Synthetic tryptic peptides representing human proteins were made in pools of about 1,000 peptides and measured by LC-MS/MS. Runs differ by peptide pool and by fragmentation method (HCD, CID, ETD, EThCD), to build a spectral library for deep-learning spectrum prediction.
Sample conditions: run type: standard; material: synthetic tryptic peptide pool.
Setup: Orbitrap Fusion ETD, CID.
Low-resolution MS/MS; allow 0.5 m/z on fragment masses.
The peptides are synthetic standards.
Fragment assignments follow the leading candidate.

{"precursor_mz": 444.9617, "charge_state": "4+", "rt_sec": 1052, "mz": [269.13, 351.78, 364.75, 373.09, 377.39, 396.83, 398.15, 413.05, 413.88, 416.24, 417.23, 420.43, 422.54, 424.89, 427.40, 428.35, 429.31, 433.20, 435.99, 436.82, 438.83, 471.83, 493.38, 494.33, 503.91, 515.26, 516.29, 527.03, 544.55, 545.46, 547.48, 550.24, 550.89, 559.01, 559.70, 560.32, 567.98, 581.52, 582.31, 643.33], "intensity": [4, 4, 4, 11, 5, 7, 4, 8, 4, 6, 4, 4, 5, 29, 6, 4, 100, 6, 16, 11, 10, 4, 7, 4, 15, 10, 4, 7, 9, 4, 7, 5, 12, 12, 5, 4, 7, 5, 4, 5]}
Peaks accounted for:
- b2 +HM, 269.13
- b3 +F, 416.24
- b4 +V, 515.26
- b5 +K, 643.33
- b7^2 +QV, 435.99
- b13^3, 544.55
- y8^2 or y12^3, 503.91
- b4 13C, 516.29
Call: HMFVKQVDM[+15.9949]DHVM[+15.9949]K - 98%
Molecular formula: C76H121N21O22S3 | Calculated monoisotopic mass: 1775.8157 Da